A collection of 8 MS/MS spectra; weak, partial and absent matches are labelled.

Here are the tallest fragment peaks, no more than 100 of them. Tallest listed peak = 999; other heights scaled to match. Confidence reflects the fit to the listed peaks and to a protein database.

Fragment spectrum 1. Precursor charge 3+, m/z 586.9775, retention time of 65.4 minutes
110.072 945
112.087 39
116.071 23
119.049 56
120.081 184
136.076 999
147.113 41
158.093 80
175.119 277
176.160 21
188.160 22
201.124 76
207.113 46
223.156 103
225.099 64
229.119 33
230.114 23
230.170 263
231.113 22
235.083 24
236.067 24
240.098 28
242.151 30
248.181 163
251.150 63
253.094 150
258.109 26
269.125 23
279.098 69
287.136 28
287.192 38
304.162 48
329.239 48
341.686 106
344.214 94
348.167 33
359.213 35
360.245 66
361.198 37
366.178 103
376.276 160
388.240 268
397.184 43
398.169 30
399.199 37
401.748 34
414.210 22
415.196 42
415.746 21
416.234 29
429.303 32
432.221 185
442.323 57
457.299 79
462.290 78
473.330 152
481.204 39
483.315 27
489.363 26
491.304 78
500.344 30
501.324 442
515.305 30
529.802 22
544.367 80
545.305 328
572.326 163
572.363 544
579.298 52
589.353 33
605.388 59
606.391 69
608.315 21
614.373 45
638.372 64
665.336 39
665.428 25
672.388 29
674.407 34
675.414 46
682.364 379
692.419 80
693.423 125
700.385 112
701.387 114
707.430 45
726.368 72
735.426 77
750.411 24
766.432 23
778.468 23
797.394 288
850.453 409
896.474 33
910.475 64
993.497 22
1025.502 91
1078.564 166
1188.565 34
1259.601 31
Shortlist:
  (+229.16)-NLDQYEQFDK(+229.16) at M+1 (0.90)
Chemical formula: C73[13C]8H122N16[15N]2O25
Protein: NOL1/NOP2/Sun domain family member 4 (l(2)10685, Q9VPX3)
Peak labels:
| m/z | ion |
|---|---|
| 120.081 | Imm-F |
| 136.076 | Imm-Y |
| 230.170 | intact tag |
| 344.214 | b1 |
| 376.276 | y1 |
| 429.303 | a2 |
| 457.299 | b2 |
| 491.304 | y2 |
| 572.326 | b3 |
| 638.372 | y3 |
| 672.388 | a4 |
| 700.385 | b4 |
| 701.387 | b4 M+1 |
| 766.432 | y4 |

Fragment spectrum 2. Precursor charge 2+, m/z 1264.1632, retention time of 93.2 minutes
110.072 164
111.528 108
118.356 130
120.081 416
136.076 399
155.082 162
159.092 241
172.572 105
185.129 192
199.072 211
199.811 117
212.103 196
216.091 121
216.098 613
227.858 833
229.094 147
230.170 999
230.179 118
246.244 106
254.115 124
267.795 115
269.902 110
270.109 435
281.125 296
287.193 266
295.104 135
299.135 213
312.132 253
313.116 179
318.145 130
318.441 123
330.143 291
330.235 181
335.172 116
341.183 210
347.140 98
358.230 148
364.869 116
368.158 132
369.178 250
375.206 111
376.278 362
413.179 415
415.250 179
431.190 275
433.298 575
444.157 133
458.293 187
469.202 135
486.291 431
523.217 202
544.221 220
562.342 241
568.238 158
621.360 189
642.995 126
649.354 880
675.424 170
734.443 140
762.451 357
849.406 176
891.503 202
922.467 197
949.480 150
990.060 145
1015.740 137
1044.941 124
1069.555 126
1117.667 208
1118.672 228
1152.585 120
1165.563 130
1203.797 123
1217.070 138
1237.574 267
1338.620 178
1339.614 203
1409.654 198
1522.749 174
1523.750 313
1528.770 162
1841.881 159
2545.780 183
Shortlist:
  (+229.16)-GAGAYIC(+57.02)GEETALIESLEGK(+229.16) at M+1 (0.99)
Chemical formula: C104[13C]8H182N24[15N]2O37S
Protein: NADH dehydrogenase [ubiquinone] flavoprotein 1, mitochondrial (ND-51, Q9VMI3)
Peak labels:
| m/z | ion |
|---|---|
| 136.076 | Imm-Y |
| 230.170 | intact tag |
| 287.193 | b1 |
| 330.235 | a2 |
| 358.230 | b2 |
| 376.278 | y1 |
| 415.250 | b3 |
| 433.298 | y2 |
| 458.293 | a4 |
| 486.291 | b4 |
| 562.342 | y3 |
| 621.360 | a5 |
| 649.354 | b5 |
| 675.424 | y4 |
| 762.451 | y5 |
| 891.503 | y6 |
| 922.467 | b7 |
| 1117.667 | y8 |
| 1118.672 | y8 M+1 |
| 1237.574 | b10 |
| 1338.620 | b11 |
| 1339.614 | b11 M+1 |
| 1409.654 | b12 |
| 1522.749 | b13 |
| 1523.750 | b13 M+1 |

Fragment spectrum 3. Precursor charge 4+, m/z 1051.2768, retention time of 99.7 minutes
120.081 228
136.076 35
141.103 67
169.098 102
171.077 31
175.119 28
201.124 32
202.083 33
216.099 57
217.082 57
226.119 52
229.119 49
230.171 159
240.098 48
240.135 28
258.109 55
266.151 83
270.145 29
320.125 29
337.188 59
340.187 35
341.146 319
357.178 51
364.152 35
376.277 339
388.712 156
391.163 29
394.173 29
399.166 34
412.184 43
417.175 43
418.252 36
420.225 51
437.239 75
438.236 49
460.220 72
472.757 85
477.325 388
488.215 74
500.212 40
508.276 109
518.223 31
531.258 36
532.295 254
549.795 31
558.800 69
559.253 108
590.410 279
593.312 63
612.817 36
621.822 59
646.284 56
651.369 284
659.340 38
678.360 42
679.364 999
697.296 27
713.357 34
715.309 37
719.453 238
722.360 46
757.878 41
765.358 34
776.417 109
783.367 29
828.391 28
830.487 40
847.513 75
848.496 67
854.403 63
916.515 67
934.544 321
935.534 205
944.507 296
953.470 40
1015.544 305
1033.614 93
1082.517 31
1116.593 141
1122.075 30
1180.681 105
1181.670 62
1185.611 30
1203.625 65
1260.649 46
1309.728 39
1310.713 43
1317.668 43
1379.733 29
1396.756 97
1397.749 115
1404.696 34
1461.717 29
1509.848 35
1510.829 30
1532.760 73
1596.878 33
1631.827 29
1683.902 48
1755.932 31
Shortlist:
  (+229.16)-STNFPPAATSGGSGAVEQ(+0.98)APAGDFASSLSEFVSQELTK(+229.16) (0.45)
  (+229.16)-STNFPPAATSGGSGAVEQAPAGDFASSLSEFVSQELTK(+229.16) at M+1 (0.30)
Peak labels (top candidate):
| m/z | ion |
|---|---|
| 120.081 | Imm-F |
| 141.103 | int PA-CO |
| 169.098 | int PA |
| 201.124 | int SL |
| 202.083 | int SGG |
| 216.099 | int TN |
| 217.082 | int SE |
| 226.119 | int PAG |
| 229.119 | int VE |
| 230.171 | intact tag |
| 240.098 | int QE-H2O |
| 240.135 | int PAA |
| 258.109 | int QE |
| 266.151 | int PPA |
| 320.125 | int GDF |
| 337.188 | int PPAA |
| 341.146 | int PAGD |
| 357.178 | int GAVE |
| 364.152 | int SEF |
| 376.277 | y1 |
| 391.163 | int AGDF |
| 418.252 | b2 |
| 438.236 | int PPAAT |
| 460.220 | int TNFP |
| 477.325 | y2 |
| 488.215 | int PAGDF |
| 532.295 | b3 |
| 559.253 | int PAGDFA |
| 590.410 | y3 |
| 651.369 | a4 |
| 679.364 | b4 |
| 719.453 | y4 |
| 776.417 | b5 |
| 830.487 | y5-NH3 |
| 847.513 | y5 |
| 916.515 | a7 |
| 934.544 | y6 |
| 944.507 | b7 |
| 1015.544 | b8 |
| 1033.614 | y7 |
| 1116.593 | b9 |
| 1180.681 | y8 |
| 1185.611 | b10-H2O |
| 1203.625 | b10 |
| 1260.649 | b11 |
| 1309.728 | y9 |
| 1317.668 | b12 |
| 1379.733 | y10-NH3 |
| 1396.756 | y10 |
| 1397.749 | y10 M+1 |
| 1404.696 | b13 |
| 1461.717 | b14 |
| 1509.848 | y11 |
| 1532.760 | b15 |
| 1596.878 | y12 |
| 1631.827 | b16 |
| 1683.902 | y13 |

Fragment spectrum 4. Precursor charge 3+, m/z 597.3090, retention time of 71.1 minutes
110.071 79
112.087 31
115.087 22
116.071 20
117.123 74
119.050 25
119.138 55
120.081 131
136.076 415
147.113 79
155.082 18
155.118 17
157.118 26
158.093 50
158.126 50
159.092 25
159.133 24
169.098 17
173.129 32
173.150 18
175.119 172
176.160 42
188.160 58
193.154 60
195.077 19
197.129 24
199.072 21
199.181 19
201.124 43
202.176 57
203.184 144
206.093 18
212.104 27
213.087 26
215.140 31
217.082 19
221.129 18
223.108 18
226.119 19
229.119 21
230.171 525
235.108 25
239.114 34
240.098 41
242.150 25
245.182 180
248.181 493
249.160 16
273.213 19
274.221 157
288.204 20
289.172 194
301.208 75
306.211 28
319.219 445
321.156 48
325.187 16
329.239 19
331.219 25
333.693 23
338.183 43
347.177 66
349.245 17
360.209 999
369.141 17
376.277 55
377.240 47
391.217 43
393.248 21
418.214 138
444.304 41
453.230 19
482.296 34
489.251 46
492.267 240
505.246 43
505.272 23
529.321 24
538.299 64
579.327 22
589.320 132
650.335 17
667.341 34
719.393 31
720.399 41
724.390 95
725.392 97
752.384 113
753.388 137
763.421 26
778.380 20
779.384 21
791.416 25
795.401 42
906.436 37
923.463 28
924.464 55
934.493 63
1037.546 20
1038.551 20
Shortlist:
  (+229.16)-FDPYIQQESLYR at M+2 (0.85)
Chemical formula: C80[13C]4H123N18[15N]O24
Protein: Large ribosomal subunit protein bL33m (mRpL33, Q9W4L1)
Peak labels:
| m/z | ion |
|---|---|
| 112.087 | Imm-R-NH3 |
| 120.081 | Imm-F |
| 136.076 | Imm-Y |
| 158.093 | y1-NH3 |
| 175.119 | y1 |
| 230.171 | intact tag |
| 321.156 | y2-NH3 |
| 338.183 | y2 |
| 349.245 | a1 |
| 377.240 | b1 |
| 453.230 | y7-H2O++ |
| 492.267 | b2 |
| 538.299 | y4 |
| 589.320 | b3 |
| 667.341 | y5 |
| 724.390 | a4 |
| 725.392 | a4 M+1 |
| 752.384 | b4 |
| 753.388 | b4 M+1 |
| 778.380 | y6-NH3 |
| 779.384 | y6-NH3 M+1 |
| 795.401 | y6 |
| 906.436 | y7-NH3 |
| 923.463 | y7 |
| 924.464 | y7 M+1 |

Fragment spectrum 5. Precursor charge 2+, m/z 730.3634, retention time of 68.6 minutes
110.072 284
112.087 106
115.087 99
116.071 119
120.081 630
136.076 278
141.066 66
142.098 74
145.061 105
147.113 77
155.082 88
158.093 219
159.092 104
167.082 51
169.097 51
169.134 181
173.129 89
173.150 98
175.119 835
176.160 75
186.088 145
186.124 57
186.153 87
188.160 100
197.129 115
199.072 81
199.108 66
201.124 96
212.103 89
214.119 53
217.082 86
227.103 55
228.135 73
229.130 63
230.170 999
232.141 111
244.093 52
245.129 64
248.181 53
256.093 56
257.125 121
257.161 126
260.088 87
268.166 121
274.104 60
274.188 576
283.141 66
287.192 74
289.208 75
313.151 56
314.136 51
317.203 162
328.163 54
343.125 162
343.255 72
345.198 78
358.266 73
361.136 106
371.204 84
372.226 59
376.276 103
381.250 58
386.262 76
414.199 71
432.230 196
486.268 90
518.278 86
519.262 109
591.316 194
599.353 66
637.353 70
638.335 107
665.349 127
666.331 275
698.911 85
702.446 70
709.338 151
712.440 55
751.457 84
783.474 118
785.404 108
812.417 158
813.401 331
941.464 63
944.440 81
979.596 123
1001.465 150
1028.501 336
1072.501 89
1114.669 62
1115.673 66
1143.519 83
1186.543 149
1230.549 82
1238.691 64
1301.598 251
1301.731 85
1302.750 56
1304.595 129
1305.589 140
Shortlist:
  (+229.16)-SN(+0.98)SFFMGANVR (0.99)
Chemical formula: C61[13C]4H99N16[15N]O19S
Protein: GM14349p (anon-WO0153538.36, Q9VAC1)
Peak labels:
| m/z | ion |
|---|---|
| 112.087 | Imm-R-NH3 |
| 120.081 | Imm-F |
| 158.093 | y1-NH3 |
| 175.119 | y1 |
| 230.170 | intact tag |
| 257.161 | y2-NH3 |
| 274.188 | y2 |
| 289.208 | a1 |
| 317.203 | b1 |
| 371.204 | y3-NH3 |
| 432.230 | b2 |
| 519.262 | b3 |
| 638.335 | a4 |
| 666.331 | b4 |
| 785.404 | a5 |
| 813.401 | b5 |
| 941.464 | y8 |
| 944.440 | b6 |
| 1001.465 | b7 |
| 1028.501 | y9 |
| 1072.501 | b8 |
| 1143.519 | y10 |
| 1186.543 | b9 |

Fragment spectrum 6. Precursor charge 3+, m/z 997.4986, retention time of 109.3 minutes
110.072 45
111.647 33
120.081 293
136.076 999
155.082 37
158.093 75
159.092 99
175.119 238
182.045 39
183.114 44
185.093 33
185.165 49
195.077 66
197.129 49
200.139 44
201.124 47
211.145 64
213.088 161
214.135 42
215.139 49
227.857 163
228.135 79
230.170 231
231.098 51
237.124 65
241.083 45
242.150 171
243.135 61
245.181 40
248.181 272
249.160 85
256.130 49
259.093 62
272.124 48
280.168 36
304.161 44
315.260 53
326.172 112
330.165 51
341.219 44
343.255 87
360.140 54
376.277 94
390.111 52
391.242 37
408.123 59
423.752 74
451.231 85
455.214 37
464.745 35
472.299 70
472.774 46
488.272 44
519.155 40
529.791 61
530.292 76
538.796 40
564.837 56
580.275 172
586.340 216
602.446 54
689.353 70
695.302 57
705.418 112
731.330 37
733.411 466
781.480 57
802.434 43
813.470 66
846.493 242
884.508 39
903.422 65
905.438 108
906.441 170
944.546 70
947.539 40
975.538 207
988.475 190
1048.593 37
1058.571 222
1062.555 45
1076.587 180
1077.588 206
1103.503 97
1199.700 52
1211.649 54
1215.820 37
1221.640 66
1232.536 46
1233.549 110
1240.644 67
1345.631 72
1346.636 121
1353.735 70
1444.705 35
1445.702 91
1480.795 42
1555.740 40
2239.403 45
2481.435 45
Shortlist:
  (+229.16)-IENFLQ(+0.98)TYLQVIEDM(+15.99)PLDEFER at M+2 (0.90)
Chemical formula: C132[13C]4H207N28[15N]O44S
Protein: Insulin-degrading enzyme (Ide, P22817)
Peak labels:
| m/z | ion |
|---|---|
| 120.081 | Imm-F |
| 136.076 | Imm-Y |
| 158.093 | y1-NH3 |
| 175.119 | y1 |
| 200.139 | int QV-CO |
| 211.145 | int PL |
| 213.088 | int Q(+0.98)T-H2O |
| 215.139 | int LQ(+0.98)-CO |
| 228.135 | int QV |
| 230.170 | intact tag |
| 231.098 | int Q(+0.98)T |
| 242.150 | int LQ |
| 243.135 | int LQ(+0.98) |
| 304.161 | y2 |
| 315.260 | a1 |
| 326.172 | int PLD |
| 341.219 | int LQV |
| 343.255 | b1 |
| 451.231 | y3 |
| 455.214 | int PLDE |
| 472.299 | b2 |
| 580.275 | y4 |
| 586.340 | b3 |
| 695.302 | y5 |
| 705.418 | a4 |
| 731.330 | int PLDEFE |
| 733.411 | b4 |
| 846.493 | b5 |
| 905.438 | y7 |
| 906.441 | y7 M+1 |
| 947.539 | a6 |
| 975.538 | b6 |
| 988.475 | y8-CH4SO |
| 1048.593 | a7 |
| 1058.571 | b7-H2O |
| 1076.587 | b7 |
| 1077.588 | b7 M+1 |
| 1103.503 | y9-CH4SO |
| 1221.640 | b8-H2O |
| 1345.631 | y11-CH4SO |
| 1346.636 | y11-CH4SO M+1 |
| 1444.705 | y12-CH4SO |
| 1445.702 | y12-CH4SO M+1 |
| 1480.795 | b10 |

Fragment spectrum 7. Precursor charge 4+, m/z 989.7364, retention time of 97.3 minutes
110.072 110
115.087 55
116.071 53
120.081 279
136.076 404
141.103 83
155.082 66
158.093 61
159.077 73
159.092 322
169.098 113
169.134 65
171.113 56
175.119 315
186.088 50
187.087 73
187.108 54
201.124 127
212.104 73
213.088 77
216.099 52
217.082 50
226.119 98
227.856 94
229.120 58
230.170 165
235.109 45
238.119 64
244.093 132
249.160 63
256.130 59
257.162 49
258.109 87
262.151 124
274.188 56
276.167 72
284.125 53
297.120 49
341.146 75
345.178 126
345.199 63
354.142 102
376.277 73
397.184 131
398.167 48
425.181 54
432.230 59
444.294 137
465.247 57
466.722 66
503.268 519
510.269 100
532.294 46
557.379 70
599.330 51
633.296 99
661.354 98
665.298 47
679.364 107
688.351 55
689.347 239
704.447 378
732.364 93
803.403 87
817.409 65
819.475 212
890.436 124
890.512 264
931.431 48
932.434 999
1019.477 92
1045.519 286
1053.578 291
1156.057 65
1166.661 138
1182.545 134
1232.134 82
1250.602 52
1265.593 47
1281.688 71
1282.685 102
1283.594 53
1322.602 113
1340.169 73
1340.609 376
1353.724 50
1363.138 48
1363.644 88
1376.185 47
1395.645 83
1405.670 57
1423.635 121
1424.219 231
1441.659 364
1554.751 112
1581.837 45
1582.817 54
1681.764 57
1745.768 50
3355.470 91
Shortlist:
  (+229.16)-DSAWQDLPASEGFM(+15.99)RPQPDASAADLYADFLGLVR at M+1 (0.75)
  (+229.16)-DSAWQDLPASEGFMRP(+15.99)QPDASAADLYADFLGLVR at M+1 (0.05)
  (+229.16)-DSAWQDLPASEGFMRPQP(+15.99)DASAADLYADFLGLVR at M+1 (0.05)
  (+229.16)-DSAWQDLP(+15.99)ASEGFMRPQPDASAADLYADFLGLVR at M+1 (0.05)
These differ only in where the modification sits.
Peak labels (top candidate):
| m/z | ion |
|---|---|
| 120.081 | Imm-F |
| 136.076 | Imm-Y |
| 141.103 | int PA-CO |
| 158.093 | y1-NH3 |
| 159.077 | int SA |
| 159.092 | Imm-W |
| 169.098 | int PA |
| 171.113 | int LG |
| 175.119 | y1 |
| 201.124 | int DL-CO |
| 213.088 | int PD |
| 216.099 | int QD-CO |
| 217.082 | int SE |
| 226.119 | int PQ |
| 229.120 | int DL |
| 230.170 | intact tag |
| 235.109 | int YA |
| 238.119 | int PAS-H2O |
| 244.093 | int QD |
| 256.130 | int PAS |
| 257.162 | y2-NH3 |
| 258.109 | int AAD |
| 274.188 | y2 |
| 284.125 | int PDA |
| 341.146 | int QPD |
| 345.199 | b1 |
| 432.230 | b2 |
| 444.294 | y4 |
| 503.268 | b3 |
| 557.379 | y5 |
| 661.354 | a4 |
| 689.347 | b4 |
| 704.447 | y6 |
| 817.409 | b5 |
| 819.475 | y7 |
| 890.512 | y8 |
| 932.434 | b6 |
| 1045.519 | b7 |
| 1053.578 | y9 |
| 1166.661 | y10 |
| 1281.688 | y11 |
| 1282.685 | y11 M+1 |
| 1581.837 | y15 |

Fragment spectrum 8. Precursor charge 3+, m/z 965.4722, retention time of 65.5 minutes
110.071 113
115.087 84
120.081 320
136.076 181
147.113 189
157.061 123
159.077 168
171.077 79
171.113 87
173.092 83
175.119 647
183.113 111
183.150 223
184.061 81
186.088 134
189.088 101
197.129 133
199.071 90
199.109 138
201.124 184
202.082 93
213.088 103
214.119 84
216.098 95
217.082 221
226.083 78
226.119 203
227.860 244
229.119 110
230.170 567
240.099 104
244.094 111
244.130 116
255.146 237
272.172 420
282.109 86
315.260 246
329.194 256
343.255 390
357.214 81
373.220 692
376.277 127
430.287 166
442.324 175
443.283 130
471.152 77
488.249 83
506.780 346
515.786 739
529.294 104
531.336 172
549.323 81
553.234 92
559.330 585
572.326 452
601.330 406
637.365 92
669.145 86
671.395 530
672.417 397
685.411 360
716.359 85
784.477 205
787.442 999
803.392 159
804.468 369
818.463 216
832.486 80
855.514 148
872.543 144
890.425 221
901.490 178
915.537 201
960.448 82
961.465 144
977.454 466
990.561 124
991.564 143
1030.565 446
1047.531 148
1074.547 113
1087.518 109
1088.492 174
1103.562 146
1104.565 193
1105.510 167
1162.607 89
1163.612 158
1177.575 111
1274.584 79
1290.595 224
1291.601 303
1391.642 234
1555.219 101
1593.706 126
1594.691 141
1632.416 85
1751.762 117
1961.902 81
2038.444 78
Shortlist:
  LSELDK(+229.16)DISASDTGQQSSSDLDTPR (0.99)
Chemical formula: C115[13C]4H197N32[15N]O50
Peak labels:
| m/z | ion |
|---|---|
| 175.119 | y1 |
| 183.113 | b2-H2O |
| 201.124 | b2 |
| 230.170 | intact tag |
| 255.146 | y2-NH3 |
| 272.172 | y2 |
| 373.220 | y3 |
| 488.249 | y4 |
| 506.780 | b7-H2O++ |
| 515.786 | b7++ |
| 572.326 | b8++ |
| 601.330 | y5 |
| 716.359 | y6 |
| 803.392 | y7 |
| 890.425 | y8 |
| 915.537 | b6 |
| 977.454 | y9 |
| 1030.565 | b7 |
| 1088.492 | y10-NH3 |
| 1105.510 | y10 |
| 1290.595 | y12 |
| 1291.601 | y12 M+1 |
| 1391.642 | y13 |
| 1593.706 | y15 |
| 1751.762 | y17 |

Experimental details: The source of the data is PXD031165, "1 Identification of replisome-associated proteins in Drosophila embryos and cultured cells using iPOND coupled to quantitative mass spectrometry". The sample is from Drosophila melanogaster. Recorded for this sample: extract: iPOND streptavidin pull-down of EdU-labelled nascent chromatin; multiplexed conditions: EdU pulse and thymidine chase replicates. Digestion: trypsin. Spectra were acquired by HCD fragmentation.